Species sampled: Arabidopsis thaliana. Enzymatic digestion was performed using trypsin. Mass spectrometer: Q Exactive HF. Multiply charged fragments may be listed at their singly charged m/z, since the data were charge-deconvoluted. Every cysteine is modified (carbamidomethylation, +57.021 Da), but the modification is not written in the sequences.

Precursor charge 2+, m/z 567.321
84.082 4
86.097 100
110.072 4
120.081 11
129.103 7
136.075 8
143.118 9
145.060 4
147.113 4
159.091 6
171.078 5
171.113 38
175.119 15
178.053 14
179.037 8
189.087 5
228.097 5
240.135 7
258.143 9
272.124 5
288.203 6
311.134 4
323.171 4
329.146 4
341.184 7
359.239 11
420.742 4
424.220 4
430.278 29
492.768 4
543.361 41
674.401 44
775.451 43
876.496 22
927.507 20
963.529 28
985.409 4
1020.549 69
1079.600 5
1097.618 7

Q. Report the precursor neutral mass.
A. The expression (m/z − 1.00728) × 2 evaluates to 1132.627 Da.

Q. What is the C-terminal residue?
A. The residue is arginine (R).

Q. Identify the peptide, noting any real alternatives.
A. IGSTTMLAAIR (prob. 99%)

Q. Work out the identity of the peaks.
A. 175.119 -> y1+ +R, 288.203 -> y2+ +I, 359.239 -> y3+ +A, 430.278 -> y4+ +A, 543.361 -> y5+ +L, 674.401 -> y6+ +M, 775.451 -> y7+ +T, 876.496 -> y8+ +T, 963.529 -> y9+ +S, 1020.549 -> y10+ +G, 171.113 -> b2+ +IG, 258.143 -> b3+ +S, 240.135 -> b3-H2O+, 341.184 -> b4-H2O+, 143.118 -> a2+, 145.060 -> int. GS, 171.078 -> int. ST-H2O, 189.087 -> int. ST, 86.097 -> L/I immonium

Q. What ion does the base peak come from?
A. m/z 86.097 corresponds to L/I immonium, i.e. the immonium ion of leucine or isoleucine.